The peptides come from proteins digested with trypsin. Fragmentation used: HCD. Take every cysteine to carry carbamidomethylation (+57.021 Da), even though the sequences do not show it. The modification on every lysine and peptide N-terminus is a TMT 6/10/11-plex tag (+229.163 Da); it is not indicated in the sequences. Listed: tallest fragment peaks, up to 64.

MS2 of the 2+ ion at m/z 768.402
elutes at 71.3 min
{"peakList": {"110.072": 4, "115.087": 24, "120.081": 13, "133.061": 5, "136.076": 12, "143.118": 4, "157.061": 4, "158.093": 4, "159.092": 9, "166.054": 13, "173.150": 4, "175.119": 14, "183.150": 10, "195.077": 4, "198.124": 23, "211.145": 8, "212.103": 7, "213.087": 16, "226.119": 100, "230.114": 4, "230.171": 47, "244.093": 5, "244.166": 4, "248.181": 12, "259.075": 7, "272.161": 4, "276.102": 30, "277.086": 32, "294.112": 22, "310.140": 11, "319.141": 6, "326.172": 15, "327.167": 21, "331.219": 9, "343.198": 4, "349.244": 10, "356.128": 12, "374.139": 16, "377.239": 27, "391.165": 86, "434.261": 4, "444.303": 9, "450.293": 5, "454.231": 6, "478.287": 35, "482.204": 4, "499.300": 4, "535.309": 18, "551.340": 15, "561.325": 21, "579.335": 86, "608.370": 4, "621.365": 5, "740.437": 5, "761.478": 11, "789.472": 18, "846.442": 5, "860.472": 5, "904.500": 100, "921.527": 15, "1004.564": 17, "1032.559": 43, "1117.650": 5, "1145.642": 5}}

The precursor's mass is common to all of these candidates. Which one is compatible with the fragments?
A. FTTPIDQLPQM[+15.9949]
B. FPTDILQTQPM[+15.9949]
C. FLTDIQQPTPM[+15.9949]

FTTPIDQLPQM[+15.9949], choice A. Matched b and y ions per candidate: 10 for A, 5 for B and 2 for C.

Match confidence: confident
Assignments:
m/z 120.08: F immonium
m/z 166.05: y1
m/z 183.15: internal-PI-CO
m/z 198.12: internal-PQ-CO
m/z 211.15: internal-PI
m/z 226.12: internal-PQ
m/z 230.11: y2-CH4SO
m/z 230.17: cleaved tag
m/z 244.09: internal-DQ
m/z 276.10: y2-H2O
m/z 277.09: y2-NH3
m/z 294.11: y2
m/z 326.17: internal-PID
m/z 327.17: y3-CH4SO
m/z 349.24: a1
m/z 374.14: y3-NH3
m/z 377.24: b1
m/z 391.17: y3
m/z 450.29: a2
m/z 454.23: internal-PIDQ
m/z 478.29: b2
m/z 551.34: a3
m/z 561.33: b3-H2O
m/z 579.34: b3
m/z 761.48: a5
m/z 789.47: b5
m/z 904.50: b6
m/z 1004.56: a7
m/z 1032.56: b7
m/z 1117.65: a8
m/z 1145.64: b8